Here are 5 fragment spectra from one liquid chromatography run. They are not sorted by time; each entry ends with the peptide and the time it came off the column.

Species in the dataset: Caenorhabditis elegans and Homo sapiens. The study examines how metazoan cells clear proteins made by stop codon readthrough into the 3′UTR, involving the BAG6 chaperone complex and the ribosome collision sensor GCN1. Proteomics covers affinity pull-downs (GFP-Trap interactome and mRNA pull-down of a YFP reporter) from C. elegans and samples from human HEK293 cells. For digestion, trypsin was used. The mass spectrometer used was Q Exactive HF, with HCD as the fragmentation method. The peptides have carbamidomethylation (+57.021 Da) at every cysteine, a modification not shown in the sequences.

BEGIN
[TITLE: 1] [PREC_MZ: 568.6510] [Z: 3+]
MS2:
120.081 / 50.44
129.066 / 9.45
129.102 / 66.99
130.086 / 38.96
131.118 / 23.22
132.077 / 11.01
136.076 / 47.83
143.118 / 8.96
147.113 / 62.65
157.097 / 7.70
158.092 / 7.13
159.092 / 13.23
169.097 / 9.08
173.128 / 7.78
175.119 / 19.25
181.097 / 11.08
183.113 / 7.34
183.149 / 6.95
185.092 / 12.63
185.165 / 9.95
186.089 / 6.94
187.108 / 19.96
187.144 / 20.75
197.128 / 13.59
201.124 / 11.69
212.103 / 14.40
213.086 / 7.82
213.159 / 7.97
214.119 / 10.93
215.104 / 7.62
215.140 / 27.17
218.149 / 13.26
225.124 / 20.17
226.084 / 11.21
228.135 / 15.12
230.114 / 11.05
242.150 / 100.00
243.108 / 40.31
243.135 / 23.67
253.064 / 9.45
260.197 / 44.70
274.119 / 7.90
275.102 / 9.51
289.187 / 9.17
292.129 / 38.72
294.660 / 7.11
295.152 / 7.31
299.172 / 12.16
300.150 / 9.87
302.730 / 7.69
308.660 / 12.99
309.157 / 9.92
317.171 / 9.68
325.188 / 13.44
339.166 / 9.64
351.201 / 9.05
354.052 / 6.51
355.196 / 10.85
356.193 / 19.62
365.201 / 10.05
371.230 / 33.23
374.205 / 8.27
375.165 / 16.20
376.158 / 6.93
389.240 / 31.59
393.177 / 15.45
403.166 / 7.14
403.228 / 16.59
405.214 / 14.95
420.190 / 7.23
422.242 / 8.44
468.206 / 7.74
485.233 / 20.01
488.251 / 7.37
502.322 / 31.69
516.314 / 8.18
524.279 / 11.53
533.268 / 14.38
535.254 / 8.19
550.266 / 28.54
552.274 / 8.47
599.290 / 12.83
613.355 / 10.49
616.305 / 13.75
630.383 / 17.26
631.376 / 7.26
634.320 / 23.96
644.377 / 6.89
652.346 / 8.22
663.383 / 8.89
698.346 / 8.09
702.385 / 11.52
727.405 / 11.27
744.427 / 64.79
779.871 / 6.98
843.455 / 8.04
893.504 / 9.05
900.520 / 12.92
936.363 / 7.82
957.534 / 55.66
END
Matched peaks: 147.113 y_1 | 260.197 y_2 | 389.240 y_3 | 502.322 y_4 | 630.383 y_5 | 744.427 y_6 | 900.520 y_8 | 957.534 y_9 | 242.150 b_2 | 405.214 b_3 | 533.268 b_4 | 634.320 b_5 | 129.102 y_1-H2O | 130.086 y_1-NH3 | 371.230 y_3-H2O | 613.355 y_5-NH3 | 727.405 y_6-NH3 | 225.124 b_2-NH3 | 616.305 b_5-H2O | 214.119 int. GGV | 228.135 int. LGG | 356.193 int. NQI | 375.165 int. YQT-H2O | 393.177 int. YQT | 420.190 int. QYQ | 485.233 int. NQIE | 136.076 imm(Y)
Match: LQYQTLGGVNQIELK, 99%
Retention time: 118.1 min

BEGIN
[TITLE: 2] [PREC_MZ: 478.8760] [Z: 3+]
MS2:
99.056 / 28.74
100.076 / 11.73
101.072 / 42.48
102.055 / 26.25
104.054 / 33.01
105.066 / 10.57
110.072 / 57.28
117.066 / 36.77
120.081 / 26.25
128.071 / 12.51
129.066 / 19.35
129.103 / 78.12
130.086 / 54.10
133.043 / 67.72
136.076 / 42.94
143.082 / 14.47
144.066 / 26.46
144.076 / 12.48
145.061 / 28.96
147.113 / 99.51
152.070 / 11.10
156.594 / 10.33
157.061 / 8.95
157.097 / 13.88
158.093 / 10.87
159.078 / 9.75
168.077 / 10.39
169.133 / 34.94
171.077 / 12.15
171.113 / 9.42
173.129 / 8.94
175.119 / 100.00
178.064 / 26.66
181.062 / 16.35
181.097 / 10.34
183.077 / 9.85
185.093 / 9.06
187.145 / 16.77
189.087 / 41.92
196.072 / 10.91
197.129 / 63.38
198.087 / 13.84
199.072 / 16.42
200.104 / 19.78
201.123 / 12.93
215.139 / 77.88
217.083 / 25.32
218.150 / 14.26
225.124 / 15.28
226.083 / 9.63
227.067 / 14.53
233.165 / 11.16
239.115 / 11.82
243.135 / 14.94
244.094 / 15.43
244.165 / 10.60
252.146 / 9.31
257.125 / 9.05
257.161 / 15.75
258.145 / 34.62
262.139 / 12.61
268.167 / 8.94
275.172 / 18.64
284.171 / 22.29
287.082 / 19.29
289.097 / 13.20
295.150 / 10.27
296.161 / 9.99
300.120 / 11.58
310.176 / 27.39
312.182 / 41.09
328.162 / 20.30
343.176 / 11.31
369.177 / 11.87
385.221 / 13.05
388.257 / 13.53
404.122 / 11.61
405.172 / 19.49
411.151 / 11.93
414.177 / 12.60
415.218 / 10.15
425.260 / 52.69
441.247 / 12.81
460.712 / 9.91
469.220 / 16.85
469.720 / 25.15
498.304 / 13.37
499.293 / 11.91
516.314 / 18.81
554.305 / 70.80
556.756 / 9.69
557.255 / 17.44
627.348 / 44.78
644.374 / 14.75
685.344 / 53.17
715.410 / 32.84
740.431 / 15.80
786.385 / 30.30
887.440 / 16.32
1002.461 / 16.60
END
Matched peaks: 175.119 y_1 | 312.182 y_2 | 156.594 y_2^2 | 425.260 y_3 | 554.305 y_4 | 685.344 y_5 | 343.176 y_5^2 | 786.385 y_6 | 887.440 y_7 | 1002.461 y_8 | 145.061 b_2 | 158.093 y_1-NH3 | 295.150 y_2-NH3 | 556.756 y_9-H2O^2 | 557.255 y_9-NH3^2 | 287.082 b_3-H2O | 117.066 a_2 | 404.122 int. CQD | 101.072 imm(Q) | 102.055 imm(E) | 104.054 imm(M) | 110.072 imm(H) | 133.043 imm(C(cam))
Match: GSCQDTTMEIHR, 99%
Retention time: 30.8 min

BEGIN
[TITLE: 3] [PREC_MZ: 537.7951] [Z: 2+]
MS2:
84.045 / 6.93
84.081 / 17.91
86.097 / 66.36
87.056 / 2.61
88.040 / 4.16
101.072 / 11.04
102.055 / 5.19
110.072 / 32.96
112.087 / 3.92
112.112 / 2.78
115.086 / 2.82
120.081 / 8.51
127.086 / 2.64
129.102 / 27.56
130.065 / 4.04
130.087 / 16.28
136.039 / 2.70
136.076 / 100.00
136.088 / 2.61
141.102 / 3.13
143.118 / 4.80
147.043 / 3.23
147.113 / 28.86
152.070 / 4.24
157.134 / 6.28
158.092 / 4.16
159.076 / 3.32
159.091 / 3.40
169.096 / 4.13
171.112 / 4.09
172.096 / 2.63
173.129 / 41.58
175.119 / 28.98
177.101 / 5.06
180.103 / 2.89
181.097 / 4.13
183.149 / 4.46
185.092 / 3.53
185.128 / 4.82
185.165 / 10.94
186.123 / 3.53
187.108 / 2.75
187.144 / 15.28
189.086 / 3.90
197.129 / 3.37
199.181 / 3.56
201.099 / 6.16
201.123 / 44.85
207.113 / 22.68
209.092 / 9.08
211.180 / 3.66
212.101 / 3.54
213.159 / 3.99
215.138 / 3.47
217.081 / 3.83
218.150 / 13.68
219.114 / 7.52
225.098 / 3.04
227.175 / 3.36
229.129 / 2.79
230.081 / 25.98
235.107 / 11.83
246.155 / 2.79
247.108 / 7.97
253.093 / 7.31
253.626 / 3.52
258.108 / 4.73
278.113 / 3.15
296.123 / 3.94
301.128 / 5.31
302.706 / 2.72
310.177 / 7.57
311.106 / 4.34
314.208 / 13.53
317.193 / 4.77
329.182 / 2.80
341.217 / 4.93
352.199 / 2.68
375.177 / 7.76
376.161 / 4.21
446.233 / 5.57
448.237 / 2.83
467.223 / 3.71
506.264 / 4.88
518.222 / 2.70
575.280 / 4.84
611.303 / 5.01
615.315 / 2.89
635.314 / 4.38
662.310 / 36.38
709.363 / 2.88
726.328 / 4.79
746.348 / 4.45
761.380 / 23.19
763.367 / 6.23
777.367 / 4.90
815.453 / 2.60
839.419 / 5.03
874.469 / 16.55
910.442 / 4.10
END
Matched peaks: 175.119 y_1 | 246.155 y_2 | 317.193 y_3 | 446.233 y_4 | 575.280 y_5 | 662.310 y_6 | 761.380 y_7 | 874.469 y_8 | 201.123 b_2 | 314.208 b_3 | 158.092 y_1-NH3 | 229.129 y_2-NH3 | 173.129 a_2 | 84.045 imm(E-H2O) | 86.097 imm(L/I) | 102.055 imm(E) | 112.087 imm(R-NH3)
Match: SLLVSEEAAR, 99%
Retention time: 61.4 min

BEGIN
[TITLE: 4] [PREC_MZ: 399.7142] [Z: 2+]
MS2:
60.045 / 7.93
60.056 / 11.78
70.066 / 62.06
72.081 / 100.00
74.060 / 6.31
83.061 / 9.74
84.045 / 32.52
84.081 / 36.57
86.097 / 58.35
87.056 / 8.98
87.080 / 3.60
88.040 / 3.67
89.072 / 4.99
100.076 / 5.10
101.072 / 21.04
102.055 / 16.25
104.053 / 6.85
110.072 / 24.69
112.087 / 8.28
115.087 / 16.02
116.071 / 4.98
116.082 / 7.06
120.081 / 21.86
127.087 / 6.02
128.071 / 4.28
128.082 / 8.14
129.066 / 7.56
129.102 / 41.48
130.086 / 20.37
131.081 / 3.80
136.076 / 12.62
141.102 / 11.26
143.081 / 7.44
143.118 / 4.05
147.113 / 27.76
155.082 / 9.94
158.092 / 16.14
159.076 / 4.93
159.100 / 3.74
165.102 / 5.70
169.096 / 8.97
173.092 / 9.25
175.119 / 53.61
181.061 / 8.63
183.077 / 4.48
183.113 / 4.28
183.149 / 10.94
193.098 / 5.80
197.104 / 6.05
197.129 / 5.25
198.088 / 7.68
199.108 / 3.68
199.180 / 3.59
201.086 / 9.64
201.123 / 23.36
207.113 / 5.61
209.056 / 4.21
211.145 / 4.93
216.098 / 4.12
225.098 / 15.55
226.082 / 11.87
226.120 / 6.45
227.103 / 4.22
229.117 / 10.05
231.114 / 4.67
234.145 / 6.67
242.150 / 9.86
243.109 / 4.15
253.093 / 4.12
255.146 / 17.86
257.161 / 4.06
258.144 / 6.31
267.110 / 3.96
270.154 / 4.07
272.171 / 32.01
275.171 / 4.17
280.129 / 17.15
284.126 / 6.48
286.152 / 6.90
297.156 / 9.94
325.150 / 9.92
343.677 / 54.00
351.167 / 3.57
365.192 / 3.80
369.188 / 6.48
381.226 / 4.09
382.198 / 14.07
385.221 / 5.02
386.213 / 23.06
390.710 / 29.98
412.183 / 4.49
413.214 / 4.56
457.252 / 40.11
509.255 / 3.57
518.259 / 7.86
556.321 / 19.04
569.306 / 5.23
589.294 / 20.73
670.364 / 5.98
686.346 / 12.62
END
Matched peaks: 175.119 y_1 | 272.171 y_2 | 386.213 y_3 | 457.252 y_4 | 556.321 y_5 | 670.364 y_6 | 243.109 b_2 | 413.214 b_4 | 158.092 y_1-NH3 | 255.146 y_2-NH3 | 369.188 y_3-NH3 | 225.098 b_2-H2O | 226.082 b_2-NH3 | 325.150 b_3-NH3 | 101.072 a_1 | 385.221 a_4 | 390.710 parent-H2O^2 | 70.066 imm(P) | 72.081 imm(V) | 84.045 imm(Q-NH3) | 87.056 imm(N) | 112.087 imm(R-NH3)
Match: QNVANPR, 99%
Retention time: 10.5 min

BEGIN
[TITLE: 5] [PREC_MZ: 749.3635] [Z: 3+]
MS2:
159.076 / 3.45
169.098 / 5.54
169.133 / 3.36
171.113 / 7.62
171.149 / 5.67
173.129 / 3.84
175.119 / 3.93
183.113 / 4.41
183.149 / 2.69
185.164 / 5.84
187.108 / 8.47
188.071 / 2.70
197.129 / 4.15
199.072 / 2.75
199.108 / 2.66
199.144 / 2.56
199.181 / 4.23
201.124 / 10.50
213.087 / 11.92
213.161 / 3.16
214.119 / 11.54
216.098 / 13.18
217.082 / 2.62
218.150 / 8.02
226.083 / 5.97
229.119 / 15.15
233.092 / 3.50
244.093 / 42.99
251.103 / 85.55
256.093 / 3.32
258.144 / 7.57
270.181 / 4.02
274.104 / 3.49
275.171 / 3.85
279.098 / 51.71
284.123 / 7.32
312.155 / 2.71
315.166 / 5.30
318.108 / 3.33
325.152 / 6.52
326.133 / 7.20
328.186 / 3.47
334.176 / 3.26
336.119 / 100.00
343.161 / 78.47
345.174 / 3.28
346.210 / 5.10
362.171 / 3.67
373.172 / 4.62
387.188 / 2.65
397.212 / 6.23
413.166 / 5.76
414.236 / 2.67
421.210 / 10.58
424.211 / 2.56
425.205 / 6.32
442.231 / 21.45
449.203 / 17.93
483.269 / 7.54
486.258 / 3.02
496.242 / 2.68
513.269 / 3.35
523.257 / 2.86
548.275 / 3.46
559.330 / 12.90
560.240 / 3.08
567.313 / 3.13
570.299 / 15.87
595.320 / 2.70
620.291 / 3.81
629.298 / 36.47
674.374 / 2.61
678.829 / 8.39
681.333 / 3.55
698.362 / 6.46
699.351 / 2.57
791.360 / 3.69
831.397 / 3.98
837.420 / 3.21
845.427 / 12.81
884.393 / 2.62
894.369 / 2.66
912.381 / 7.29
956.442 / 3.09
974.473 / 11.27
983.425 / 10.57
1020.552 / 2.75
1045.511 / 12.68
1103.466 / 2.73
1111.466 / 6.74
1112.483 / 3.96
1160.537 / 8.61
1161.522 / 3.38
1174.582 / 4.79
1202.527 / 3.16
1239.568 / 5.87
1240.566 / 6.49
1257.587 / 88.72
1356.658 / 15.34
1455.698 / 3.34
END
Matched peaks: 275.171 y_2 | 346.210 y_3 | 483.269 y_4 | 570.299 y_5 | 698.362 y_6 | 845.427 y_7 | 974.473 y_8 | 1045.511 y_9 | 523.257 y_9^2 | 1160.537 y_10 | 1257.587 y_11 | 629.298 y_11^2 | 1356.658 y_12 | 678.829 y_12^2 | 279.098 b_2 | 336.119 b_3 | 449.203 b_4 | 548.275 b_5 | 791.360 b_7 | 258.144 y_2-NH3 | 681.333 y_6-NH3 | 1239.568 y_11-H2O | 1240.566 y_11-NH3 | 620.291 y_11-H2O^2 | 318.108 b_3-H2O | 251.103 a_2 | 421.210 a_4 | 169.133 int. VP-CO | 171.113 int. GL | 171.149 int. VV-CO | 185.164 int. LV-CO | 197.129 int. VP | 199.144 int. VV | 213.087 int. PD | 213.161 int. LV | 214.119 int. VN | 216.098 int. QS | 226.083 int. NE-H2O | 244.093 int. NE | 270.181 int. GLV | 284.123 int. PDA | 312.155 int. VPD | 325.152 int. VNE-H2O | 328.186 int. EVV | 334.176 int. YGL | 343.161 int. VNE | 413.166 int. PDAE | 442.231 int. VNEV
Match: DYGLVNEVVPDAEFQSHAQK, 99%
Looks chimeric with: IDTGVVSGDEVSIHYDPMIAK, charge 3, m/z 749.37; its peaks: 218.150 y_2 | 229.119 b_2 | 387.188 b_4 | 486.258 b_5 | 559.330 y_5 | 837.420 y_7
Retention time: 122.9 min